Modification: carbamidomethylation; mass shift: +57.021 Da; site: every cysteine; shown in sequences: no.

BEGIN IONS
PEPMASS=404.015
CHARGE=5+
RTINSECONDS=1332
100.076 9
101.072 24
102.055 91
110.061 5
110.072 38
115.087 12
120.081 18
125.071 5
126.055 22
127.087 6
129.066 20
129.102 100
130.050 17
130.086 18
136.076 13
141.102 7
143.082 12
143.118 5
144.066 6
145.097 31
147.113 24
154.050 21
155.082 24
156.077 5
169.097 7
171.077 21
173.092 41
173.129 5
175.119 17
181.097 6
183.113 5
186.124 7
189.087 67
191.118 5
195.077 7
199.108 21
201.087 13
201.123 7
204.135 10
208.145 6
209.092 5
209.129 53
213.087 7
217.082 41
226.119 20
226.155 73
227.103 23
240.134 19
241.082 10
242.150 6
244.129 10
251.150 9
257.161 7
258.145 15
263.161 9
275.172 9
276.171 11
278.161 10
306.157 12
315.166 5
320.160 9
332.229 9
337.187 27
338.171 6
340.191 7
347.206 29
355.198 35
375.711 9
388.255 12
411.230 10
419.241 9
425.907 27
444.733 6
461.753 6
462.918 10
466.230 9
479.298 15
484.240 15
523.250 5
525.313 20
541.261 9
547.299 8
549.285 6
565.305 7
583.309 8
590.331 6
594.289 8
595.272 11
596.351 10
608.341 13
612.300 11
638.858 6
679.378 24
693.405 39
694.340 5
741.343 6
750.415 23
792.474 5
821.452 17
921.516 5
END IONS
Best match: KPEEGAEPEKEVPAHLQK, firm
Modifications: none; Chemical formula: C88H142N24O30; Intensity explained: 49%; Bond coverage: 14 of 17; Measured neutral mass: 2015.039 Da
Fragment ions: 101.072 immonium Q; 102.055 immonium E; 110.072 immonium H; 129.102 y1-H2O; 130.086 y1-NH3; 147.113 y1; 169.097 b3-H2O++; 208.145 b2-H2O; 209.129 b2-NH3; 226.155 b2; 257.161 y2-H2O; 258.145 y2-NH3; 263.161 y4++; 275.172 y2; 306.157 internal-PAH; 337.187 b3-H2O; 338.171 b3-NH3; 347.206 y6++; 355.198 b3; 388.255 y3; 419.241 internal-PAHL; 425.907 y11+++; 466.230 b4-H2O; 484.240 b4; 523.250 b5-H2O; 525.313 y4; 541.261 b5; 547.299 internal-PAHLQ; 583.309 internal-PEKEV; 594.289 b6-H2O; 595.272 b6-NH3; 596.351 y5; 612.300 b6; 693.405 y6; 741.343 b7; 792.474 y7; 921.516 y8

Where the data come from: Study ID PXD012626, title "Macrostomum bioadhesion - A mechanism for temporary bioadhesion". Sample source (organism): Macrostomum lignano. Sample conditions: strain: DV1. Cleaved with trypsin. MS2 spectra: HCD, acquired on Q Exactive.